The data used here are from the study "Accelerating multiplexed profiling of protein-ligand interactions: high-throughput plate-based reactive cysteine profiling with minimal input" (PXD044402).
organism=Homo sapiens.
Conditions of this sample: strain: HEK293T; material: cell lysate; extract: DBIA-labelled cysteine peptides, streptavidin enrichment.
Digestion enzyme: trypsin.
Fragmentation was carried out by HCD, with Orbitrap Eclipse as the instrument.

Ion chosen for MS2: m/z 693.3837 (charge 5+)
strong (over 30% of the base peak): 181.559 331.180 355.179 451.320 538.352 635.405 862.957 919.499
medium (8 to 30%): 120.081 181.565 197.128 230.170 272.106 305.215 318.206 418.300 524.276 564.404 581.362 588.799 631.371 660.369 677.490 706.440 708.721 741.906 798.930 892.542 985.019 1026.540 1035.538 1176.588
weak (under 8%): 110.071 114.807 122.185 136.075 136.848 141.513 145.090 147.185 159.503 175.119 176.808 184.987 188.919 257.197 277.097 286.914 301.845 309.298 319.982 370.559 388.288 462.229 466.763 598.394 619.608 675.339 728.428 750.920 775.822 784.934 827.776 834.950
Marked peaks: 451.32 (y1 +K[+304.2071]) | 538.35 (y2 +S) | 635.41 (y3 +P) | 318.21 (y3^2+) | 706.44 (y4 +A) | 892.54 (y6 +SV) | 418.30 (b1 +[+304.2071]-I) | 581.36 (b2 +Y) | 728.43 (b3 +F) | 741.91 (b9^2+) | 798.93 (b10^2+ +N) | 862.96 (b12^2+ +AG) | 919.50 (b13^2+ +I) | 985.02 (b14^2+ +M) | 1035.54 (b15^2+ +T) | 1176.59 (y20-NH3^2+) | 1026.54 (b15-H2O^2+) | 120.08 (F immonium) | 136.08 (Y immonium) | 305.22 (cleaved tag)
Top hit: [+304.2071]-IYFPIRDSWNAGIMTVMSALSVAPSK[+304.2071], very strong, 99%
Modifications: a TMTpro tag on the N-terminus and a TMTpro tag on K26; Formula: C146[13C]14H254N34[15N]4O42S2; Precursor error: +3.5 ppm; Matched intensity: 54%; Source protein: MICOS complex subunit MIC13 (MICOS13, Q5XKP0); Organism: Homo sapiens